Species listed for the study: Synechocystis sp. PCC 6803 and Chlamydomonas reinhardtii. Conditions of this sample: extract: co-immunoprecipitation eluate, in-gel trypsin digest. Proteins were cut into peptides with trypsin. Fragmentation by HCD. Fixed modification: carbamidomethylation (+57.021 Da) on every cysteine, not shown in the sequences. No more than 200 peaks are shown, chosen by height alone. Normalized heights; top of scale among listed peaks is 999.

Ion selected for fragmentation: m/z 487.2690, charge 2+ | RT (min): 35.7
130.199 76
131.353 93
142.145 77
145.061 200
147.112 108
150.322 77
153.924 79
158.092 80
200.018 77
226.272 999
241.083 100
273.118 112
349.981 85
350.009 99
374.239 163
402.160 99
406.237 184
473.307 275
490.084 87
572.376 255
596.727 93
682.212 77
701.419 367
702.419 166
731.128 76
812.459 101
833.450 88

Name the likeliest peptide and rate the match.
SGQEVVNLK
Reliability: 99%

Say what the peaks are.
b(2): 145.06
y(1): 147.11
b(3): 273.12
y(3): 374.24
b(4): 402.16
y(7)-H2O²⁺: 406.24
y(4): 473.31
y(5): 572.38
y(6): 701.42
y(6)+i: 702.42

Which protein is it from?
Elongation factor Tu, chloroplastic (CHLRE_12g498600v5, A0A2K3D3E1, Chlamydomonas reinhardtii), residues 262 to 270 (other genes whose proteins hold it: 2).